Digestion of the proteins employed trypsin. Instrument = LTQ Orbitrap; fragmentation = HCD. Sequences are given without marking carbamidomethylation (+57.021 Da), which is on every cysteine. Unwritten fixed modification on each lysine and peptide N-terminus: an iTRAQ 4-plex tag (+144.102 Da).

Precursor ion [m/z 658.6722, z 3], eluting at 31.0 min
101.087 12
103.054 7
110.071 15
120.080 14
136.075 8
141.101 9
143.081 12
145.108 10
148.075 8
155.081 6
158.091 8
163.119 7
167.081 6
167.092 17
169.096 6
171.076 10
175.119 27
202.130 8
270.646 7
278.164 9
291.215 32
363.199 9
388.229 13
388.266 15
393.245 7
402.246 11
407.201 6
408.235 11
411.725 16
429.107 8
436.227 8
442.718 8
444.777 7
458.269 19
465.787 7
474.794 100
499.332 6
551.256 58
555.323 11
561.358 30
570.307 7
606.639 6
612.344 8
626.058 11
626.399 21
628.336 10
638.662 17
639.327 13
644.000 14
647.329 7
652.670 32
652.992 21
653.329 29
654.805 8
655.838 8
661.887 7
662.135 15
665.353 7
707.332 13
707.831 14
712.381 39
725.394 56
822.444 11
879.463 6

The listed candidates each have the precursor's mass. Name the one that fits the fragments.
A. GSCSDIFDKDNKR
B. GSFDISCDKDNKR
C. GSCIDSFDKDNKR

It's B: GSFDISCDKDNKR.

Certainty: firm
Peaks accounted for: 120.080 imm(F), 145.108 cleaved tag, 158.091 y1-17, 175.119 y1, 202.130 b1, 388.229 internal-DK, 408.235 a3, 436.227 b3, 465.787 y5-18^2, 474.794 y5^2, 551.256 b4, 561.358 y3, 647.329 y8-17^2, 652.670 precursor-18^3, 652.992 precursor-17^3, 653.329 precursor-17^3 13C, 655.838 y8^2, 707.332 b10^2, 707.831 b10^2 13C, 712.381 y9^2